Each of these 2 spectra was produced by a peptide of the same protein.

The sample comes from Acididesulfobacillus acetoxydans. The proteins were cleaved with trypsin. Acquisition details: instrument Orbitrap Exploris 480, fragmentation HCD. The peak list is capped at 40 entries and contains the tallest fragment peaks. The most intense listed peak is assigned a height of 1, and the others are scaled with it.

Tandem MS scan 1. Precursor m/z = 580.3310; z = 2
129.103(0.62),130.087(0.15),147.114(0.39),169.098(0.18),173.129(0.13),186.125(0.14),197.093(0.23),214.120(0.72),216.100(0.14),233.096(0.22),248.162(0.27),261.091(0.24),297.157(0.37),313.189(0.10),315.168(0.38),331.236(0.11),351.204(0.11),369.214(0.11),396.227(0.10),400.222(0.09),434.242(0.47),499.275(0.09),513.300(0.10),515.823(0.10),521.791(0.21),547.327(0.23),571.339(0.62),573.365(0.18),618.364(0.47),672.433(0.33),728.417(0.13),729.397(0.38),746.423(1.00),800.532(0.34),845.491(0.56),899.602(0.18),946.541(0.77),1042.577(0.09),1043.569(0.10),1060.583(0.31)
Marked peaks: 147.114 [y(1) +K], 248.162 [y(2) +T], 434.242 [y(3) +W], 547.327 [y(4) +L], 618.364 [y(5) +A], 746.423 [y(6) +Q], 845.491 [y(7) +V], 946.541 [y(8) +T], 1060.583 [y(9) +N], 214.120 [b(2) +VN], 315.168 [b(3) +T], 129.103 [y(1)-H2O], 130.087 [y(1)-NH3], 728.417 [y(6)-H2O], 729.397 [y(6)-NH3], 1042.577 [y(9)-H2O], 521.791 [y(9)-H2O^2+], 197.093 [b(2)-NH3], 297.157 [b(3)-H2O], 396.227 [b(4)-H2O], 186.125 [a(2)], 216.100 [internal-NT], 313.189 [internal-QAL], 400.222 [internal-TVQA]
Peptide matches:
1. VNTVQALWTK [0.99]
Another precursor seems to contribute: EMVKVLEALK (2+), giving 261.091 [b(2)], 331.236 [y(3)], 573.365 [y(5)], 672.433 [y(6)], 800.532 [y(7)], 899.602 [y(8)]

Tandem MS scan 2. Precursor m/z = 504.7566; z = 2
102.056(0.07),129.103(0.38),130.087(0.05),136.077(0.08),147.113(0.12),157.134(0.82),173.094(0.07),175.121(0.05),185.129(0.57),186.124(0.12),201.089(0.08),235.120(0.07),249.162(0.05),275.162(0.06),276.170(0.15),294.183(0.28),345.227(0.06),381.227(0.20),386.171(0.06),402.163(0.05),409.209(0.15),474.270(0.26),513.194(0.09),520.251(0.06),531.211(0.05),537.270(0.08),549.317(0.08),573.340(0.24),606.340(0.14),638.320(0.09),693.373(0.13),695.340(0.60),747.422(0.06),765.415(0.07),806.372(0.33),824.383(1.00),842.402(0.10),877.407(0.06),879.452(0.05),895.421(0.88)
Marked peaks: 147.113 [y(1) +K], 294.183 [y(2) +F], 409.209 [y(3) +D], 537.270 [y(4) +Q], 638.320 [y(5) +T], 695.340 [y(6) +G], 824.383 [y(7) +E], 895.421 [y(8) +A], 185.129 [b(2) +LA], 129.103 [y(1)-H2O], 130.087 [y(1)-NH3], 806.372 [y(7)-H2O], 877.407 [y(8)-H2O], 157.134 [a(2)], 173.094 [internal-AE-CO], 201.089 [internal-AE], 402.163 [internal-GTQD], 102.056 [imm(E)]
Peptide matches:
1. LAEGTQDFK [0.99]
Another precursor seems to contribute: GKLYGLNASGPAPHK (3+), giving 186.124 [b(2)], 381.227 [y(3)], 549.317 [y(5)], 606.340 [y(6)], 693.373 [y(7)]

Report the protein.
Chaperone protein HtpG (htpG, A0A8S0XBU3).

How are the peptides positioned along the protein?
LAEGTQDFK (110-118), VNTVQALWTK (214-223).

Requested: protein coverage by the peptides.
Residue count: 19 covered of 615 total (3%).